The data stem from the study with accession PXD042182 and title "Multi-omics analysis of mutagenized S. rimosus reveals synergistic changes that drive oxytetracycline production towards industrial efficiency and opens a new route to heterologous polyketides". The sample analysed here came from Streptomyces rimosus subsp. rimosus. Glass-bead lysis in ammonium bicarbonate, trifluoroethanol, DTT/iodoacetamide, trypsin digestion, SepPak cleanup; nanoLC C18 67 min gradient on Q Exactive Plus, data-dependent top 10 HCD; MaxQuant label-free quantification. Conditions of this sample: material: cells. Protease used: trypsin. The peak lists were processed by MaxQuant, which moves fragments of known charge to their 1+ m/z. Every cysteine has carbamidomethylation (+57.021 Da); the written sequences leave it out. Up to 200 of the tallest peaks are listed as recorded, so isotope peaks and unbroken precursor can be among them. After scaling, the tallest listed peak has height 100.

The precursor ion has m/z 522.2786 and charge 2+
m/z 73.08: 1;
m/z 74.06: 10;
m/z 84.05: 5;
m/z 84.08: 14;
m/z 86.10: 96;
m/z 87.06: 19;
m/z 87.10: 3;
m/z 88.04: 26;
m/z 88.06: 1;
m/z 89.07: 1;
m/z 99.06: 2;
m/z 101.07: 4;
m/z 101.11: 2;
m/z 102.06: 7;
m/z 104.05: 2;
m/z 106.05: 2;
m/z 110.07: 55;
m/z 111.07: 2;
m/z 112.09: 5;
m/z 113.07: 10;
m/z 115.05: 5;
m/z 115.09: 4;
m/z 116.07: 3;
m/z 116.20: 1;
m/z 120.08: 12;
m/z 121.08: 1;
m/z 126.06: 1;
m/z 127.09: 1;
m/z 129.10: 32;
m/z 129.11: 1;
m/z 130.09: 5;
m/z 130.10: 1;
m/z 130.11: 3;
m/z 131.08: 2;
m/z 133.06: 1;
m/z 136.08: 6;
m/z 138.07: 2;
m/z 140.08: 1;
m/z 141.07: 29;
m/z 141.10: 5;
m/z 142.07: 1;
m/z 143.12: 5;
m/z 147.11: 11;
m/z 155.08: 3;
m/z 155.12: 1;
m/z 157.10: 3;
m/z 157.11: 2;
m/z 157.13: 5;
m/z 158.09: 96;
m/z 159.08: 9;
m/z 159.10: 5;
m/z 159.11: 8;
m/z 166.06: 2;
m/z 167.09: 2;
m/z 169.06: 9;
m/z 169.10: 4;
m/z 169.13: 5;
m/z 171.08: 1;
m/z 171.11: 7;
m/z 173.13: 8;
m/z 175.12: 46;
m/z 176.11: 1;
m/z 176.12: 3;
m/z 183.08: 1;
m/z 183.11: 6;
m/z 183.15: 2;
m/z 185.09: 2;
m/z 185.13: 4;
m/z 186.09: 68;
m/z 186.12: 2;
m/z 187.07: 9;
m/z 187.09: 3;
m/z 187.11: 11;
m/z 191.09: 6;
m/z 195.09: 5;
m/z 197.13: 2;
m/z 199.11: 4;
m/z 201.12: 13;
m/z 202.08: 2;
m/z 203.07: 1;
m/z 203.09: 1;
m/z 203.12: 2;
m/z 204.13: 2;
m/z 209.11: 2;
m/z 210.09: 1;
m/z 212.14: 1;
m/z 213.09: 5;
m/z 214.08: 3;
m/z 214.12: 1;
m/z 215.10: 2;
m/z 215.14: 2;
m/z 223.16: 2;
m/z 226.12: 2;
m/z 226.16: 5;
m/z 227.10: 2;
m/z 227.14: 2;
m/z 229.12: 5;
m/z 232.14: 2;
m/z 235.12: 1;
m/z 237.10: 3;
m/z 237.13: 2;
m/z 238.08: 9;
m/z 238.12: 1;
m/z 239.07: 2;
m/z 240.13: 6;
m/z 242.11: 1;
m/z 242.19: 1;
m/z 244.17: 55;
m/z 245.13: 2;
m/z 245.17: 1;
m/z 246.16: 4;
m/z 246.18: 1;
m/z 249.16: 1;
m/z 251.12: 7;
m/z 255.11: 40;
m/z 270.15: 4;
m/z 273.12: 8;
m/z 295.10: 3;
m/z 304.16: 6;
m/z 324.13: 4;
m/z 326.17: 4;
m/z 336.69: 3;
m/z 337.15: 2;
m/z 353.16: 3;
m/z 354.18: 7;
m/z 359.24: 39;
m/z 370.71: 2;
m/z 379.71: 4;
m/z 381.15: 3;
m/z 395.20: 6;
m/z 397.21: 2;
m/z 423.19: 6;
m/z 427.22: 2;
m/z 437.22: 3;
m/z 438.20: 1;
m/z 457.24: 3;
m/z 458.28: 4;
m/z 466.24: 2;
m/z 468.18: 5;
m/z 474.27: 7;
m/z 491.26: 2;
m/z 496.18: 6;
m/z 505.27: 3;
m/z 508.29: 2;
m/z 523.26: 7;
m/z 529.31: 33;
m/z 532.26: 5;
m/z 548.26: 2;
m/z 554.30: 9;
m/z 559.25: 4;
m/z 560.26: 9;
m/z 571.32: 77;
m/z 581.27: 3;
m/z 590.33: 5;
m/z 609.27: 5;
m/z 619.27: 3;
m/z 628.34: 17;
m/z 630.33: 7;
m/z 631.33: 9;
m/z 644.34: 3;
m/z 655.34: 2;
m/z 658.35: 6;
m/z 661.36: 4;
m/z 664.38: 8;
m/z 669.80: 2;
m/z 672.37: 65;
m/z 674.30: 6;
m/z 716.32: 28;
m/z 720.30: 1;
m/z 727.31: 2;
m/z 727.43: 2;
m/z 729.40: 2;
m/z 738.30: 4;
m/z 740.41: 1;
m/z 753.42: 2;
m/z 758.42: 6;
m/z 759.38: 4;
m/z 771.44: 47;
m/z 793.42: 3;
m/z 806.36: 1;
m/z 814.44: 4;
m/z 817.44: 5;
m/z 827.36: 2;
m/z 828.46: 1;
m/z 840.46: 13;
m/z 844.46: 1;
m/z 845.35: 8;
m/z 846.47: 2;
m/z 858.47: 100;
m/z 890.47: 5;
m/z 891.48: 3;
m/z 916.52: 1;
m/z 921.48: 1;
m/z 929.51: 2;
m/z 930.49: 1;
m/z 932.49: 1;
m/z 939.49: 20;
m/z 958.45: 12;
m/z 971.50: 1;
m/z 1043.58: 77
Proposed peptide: NASVTPDIAR - 0.99
Mods: none | Elemental formula: C43H74N14O16 | Error: +1.8 ppm | Intensity explained: 55% | Source protein: Purine nucleoside phosphorylase (punA, A0ABY3Z032) | Location: 2-11 | Residues the ladder does not order: none
Marked peaks: 175.12: y1 +R, 246.16: y2 +A, 359.24: y3 +I, 474.27: y4 +D, 571.32: y5 +P, 672.37: y6 +T, 336.69: y6++, 771.44: y7 +V, 858.47: y8 +S, 929.51: y9 +A, 186.09: b2 +NA, 273.12: b3 +S, 157.11: y1-H2O, 457.24: y4-NH3, 554.30: y5-NH3, 655.34: y6-NH3, 753.42: y7-H2O, 840.46: y8-H2O, 169.06: b2-NH3, 255.11: b3-H2O, 354.18: b4-H2O, 87.06: a1, 158.09: a2, 245.13: a3, 131.08: AS-CO internal, 141.07: AS-H2O internal, 157.13: IA-CO internal, 159.08: AS internal, 159.11: SV-CO internal, 169.10: SV-H2O internal, 171.11: TP-CO internal, 173.13: VT-CO internal, 183.11: VT-H2O internal, 185.09: PD-CO internal, 185.13: IA internal, 187.11: SV internal, 199.11: TP internal, 201.12: VT internal, 213.09: PD internal, 229.12: DI internal, 326.17: PDI internal, 397.21: PDIA internal, 427.22: TPDI internal, 74.06: immonium T, 86.10: immonium L/I, 88.04: immonium D, 112.09: immonium R-NH3, 129.11: immonium R, 87.10: immonium L/I M+1, 88.06: a1 M+1, 142.07: AS-H2O internal M+1, 159.10: a2 M+1, 176.12: y1 M+1, 187.09: b2 M+1